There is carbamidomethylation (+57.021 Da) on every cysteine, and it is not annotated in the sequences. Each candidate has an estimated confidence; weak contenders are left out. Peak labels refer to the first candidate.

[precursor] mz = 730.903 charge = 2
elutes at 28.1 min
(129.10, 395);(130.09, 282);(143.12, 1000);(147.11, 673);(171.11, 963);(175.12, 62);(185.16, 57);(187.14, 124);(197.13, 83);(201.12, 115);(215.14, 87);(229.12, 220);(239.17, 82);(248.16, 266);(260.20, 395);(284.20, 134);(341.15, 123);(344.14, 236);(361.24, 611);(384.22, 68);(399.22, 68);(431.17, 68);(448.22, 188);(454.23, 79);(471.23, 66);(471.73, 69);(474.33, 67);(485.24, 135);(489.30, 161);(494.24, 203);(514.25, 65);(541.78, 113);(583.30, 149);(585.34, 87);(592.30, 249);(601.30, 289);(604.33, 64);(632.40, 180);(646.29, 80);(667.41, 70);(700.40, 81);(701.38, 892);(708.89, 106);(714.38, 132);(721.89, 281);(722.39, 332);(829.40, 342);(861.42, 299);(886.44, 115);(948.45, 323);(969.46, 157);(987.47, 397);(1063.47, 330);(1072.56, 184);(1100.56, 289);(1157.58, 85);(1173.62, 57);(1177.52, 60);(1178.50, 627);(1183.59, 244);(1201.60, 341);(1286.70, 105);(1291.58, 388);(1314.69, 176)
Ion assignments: 147.11: y1 +K, 260.20: y2 +I, 361.24: y3 +T, 474.33: y4 +I, 632.40: y6 +GT, 585.34: b5, 714.38: b6 +E, 829.40: b7 +D, 886.44: b8 +G, 987.47: b9 +T, 494.24: b9++, 1100.56: b10 +I, 1201.60: b11 +T, 601.30: b11++, 1314.69: b12 +I, 129.10: y1-H2O, 130.09: y1-NH3, 1286.70: y12-H2O, 969.46: b9-H2O, 485.24: b9-H2O++, 541.78: b10-H2O++, 1183.59: b11-H2O, 592.30: b11-H2O++, 1072.56: a10, 1173.62: a11, 721.89: precursor-H2O++, 722.39: precursor-NH3++, 187.14: int. TI-CO, 197.13: int. TI-H2O, 201.12: int. VT, 215.14: int. TI, 229.12: int. VE
Best match: RVTVEEDGTITIK
Certainty: confident
Other possibilities: none in contention
Formula: C62H109N17O23
Bonds covered: 8 of 12
Source protein: Uncharacterized protein (PSYICH_LOCUS1702, A0A9P0CBI3)
Protein positions: 23-35
Measured neutral mass: 1459.791 Da
Order taken from the database: R1-E5

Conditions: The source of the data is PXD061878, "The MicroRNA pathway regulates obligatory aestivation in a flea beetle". Biological source: Psylliodes chrysocephalus. The study asks whether the microRNA pathway regulates obligatory summer dormancy (aestivation) in the cabbage stem flea beetle. Female adults fed dsRNA against Dicer-1 and Drosha, or control dsRNA against GFP, were sampled before aestivation (5 days) and during aestivation (15 days), with controls also at 30 days. Whole-body proteomes were compared by label-free quantification. Sample conditions: material: whole body, adult females (pool of 4). The sample was digested using trypsin. Spectra were acquired by HCD fragmentation; the instrument was Q Exactive.